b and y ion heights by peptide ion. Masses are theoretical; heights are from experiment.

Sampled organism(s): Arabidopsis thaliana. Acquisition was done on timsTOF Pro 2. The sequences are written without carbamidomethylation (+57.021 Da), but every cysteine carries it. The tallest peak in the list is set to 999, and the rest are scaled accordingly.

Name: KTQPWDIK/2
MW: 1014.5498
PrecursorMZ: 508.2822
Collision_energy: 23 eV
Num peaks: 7
260.1969 999 y2
561.3031 341 y4
658.3559 504 y5
756.3675 862 b6
786.4145 615 y6
869.4516 649 b7
887.4622 726 y7

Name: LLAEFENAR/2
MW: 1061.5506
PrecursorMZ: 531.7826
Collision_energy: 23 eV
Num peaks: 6
298.2125 550 b3
360.1990 999 y3
636.3100 431 y5
765.3526 579 y6
836.3897 662 y7
949.4738 485 y8

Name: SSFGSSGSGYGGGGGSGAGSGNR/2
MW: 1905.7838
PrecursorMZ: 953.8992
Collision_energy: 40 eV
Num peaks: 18
433.2154 658 y4
561.2739 441 y6
618.2954 291 y7
697.2787 225 b8
705.3275 999 y8
754.3002 749 b9
762.3489 816 y9
819.3704 733 y10
876.3918 882 y11
917.3635 583 b10
933.4133 907 y12
974.3850 649 b11
990.4348 849 y13
1031.4065 191 b12
1153.4980 549 y14
1210.5195 807 y15
1354.5730 325 y17
1441.6051 400 y18

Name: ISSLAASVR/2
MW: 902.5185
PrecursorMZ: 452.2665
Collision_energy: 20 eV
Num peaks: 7
361.2194 508 y3
432.2565 592 y4
472.2766 790 b5
503.2936 568 y5
616.3777 413 y6
703.4097 999 y7
790.4418 718 y8